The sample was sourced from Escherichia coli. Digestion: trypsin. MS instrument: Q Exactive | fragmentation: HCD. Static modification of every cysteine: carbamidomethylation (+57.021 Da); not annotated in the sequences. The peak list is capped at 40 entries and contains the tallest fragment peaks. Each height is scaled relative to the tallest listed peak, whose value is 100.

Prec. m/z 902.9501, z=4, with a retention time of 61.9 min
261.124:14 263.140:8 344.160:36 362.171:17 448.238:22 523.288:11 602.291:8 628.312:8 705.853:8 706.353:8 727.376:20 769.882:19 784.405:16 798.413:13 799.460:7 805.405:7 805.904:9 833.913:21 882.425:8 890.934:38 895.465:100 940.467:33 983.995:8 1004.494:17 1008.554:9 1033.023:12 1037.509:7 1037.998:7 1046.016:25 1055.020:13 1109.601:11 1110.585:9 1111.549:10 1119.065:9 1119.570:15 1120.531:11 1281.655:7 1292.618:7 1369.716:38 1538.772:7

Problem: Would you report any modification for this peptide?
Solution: No, nothing to report.

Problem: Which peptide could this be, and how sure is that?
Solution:
- YVEVHRPLSAEEQQNVQTMPYTLPAGFTQFK (high)

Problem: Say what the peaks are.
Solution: 261.124: internal PY, 263.140: b2, 344.160: internal PYT-H2O, 362.171: internal PYT, 448.238: y8^2, 523.288: y4, 602.291: internal PAGFTQ, 628.312: b5, 705.853: b12^2, 706.353: b12^2+i, 727.376: y6, 769.882: b13^2, 784.405: b6, 798.413: y7, 833.913: b14^2, 882.425: b15-NH3^2, 890.934: b15^2, 895.465: y8, 940.467: b16^2, 1004.494: b17^2, 1008.554: y9, 1046.016: b18-H2O^2, 1055.020: b18^2, 1109.601: y10, 1111.549: b19-H2O^2, 1120.531: b19^2, 1281.655: b11, 1292.618: b22-NH3^2, 1369.716: y12, 1538.772: b13

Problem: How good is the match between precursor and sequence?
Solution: The calculated m/z comes out at 902.9515, for an error of -1.6 ppm.

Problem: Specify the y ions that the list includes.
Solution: y4, y6, y7, y8, y9, y10 and y12.